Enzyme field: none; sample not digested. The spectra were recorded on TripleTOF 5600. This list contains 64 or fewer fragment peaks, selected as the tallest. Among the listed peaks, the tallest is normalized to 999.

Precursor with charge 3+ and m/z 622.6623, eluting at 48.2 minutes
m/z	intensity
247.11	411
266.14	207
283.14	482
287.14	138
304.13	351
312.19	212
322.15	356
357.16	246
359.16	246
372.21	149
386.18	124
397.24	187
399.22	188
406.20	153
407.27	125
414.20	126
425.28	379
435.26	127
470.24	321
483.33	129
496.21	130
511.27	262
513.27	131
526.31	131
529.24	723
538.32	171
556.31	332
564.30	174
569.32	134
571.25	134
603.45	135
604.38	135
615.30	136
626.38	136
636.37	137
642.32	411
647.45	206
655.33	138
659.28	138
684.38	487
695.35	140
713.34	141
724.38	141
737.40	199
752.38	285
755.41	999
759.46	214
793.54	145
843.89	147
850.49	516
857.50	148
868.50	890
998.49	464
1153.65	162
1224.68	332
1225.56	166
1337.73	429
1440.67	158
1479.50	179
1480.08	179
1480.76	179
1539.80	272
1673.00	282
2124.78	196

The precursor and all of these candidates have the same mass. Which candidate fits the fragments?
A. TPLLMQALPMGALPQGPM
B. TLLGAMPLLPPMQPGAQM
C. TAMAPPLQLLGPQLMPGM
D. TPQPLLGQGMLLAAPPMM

A, peptide TPLLMQALPMGALPQGPM. b and y ions matched in the spectrum: 15 for A, 1 for B, 1 for C and 1 for D.

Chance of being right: 99%
Labelled peaks:
755.41 b7
868.50 b8
529.24 y5
850.49 b8-H2O
684.38 b6
283.14 int. PQG
998.49 y10
1337.73 b13
247.11 y2
642.32 y6
425.28 b4
304.13 y3
556.31 b5
1224.68 b12
470.24 int. PMGAL
357.16 int. PMGA
312.19 b3
737.40 b7-H2O
538.32 b5-H2O
1153.65 b11
713.34 y7
407.27 b4-H2O